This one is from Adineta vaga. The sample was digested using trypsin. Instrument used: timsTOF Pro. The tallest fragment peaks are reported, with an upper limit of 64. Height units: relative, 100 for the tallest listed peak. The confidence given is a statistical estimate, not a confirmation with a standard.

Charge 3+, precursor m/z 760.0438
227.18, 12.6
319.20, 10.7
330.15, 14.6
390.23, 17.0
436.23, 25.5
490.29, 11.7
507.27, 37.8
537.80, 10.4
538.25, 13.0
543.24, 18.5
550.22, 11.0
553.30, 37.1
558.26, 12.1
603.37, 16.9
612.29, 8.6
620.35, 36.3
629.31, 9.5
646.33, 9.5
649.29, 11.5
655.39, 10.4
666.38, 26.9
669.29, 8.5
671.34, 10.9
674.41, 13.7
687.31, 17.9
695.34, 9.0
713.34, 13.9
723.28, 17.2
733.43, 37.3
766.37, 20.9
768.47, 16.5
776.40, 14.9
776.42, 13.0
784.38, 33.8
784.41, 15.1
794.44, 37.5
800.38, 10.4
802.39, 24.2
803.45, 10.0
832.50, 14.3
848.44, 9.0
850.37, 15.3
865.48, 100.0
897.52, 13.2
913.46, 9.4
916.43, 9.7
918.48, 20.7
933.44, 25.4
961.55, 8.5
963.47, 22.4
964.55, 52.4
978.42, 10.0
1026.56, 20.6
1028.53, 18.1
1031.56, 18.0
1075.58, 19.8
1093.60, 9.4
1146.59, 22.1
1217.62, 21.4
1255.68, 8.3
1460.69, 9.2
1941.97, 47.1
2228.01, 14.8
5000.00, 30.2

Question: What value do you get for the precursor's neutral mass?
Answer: In daltons, 2277.110, from (m/z − 1.00728) × 3.

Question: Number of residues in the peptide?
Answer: 21 residues in total.

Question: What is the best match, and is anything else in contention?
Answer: QLESATTAMQADLDEALTELK, firm, 99%

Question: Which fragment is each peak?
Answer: 490.29 is y4; 603.37 is y5; 612.29 is b6-H2O; 674.41 is y6; 713.34 is b7-H2O; 784.38 is b8-H2O; 802.39 is b8; 803.45 is y7; 918.48 is y8; 933.44 is b9; 1031.56 is y9; 1146.59 is y10; 1217.62 is y11

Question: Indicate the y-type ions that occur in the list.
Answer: y4, y5, y6, y7, y8, y9, y10 and y11.

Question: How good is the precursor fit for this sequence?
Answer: +2.2 ppm, based on a calculated m/z of 760.0421.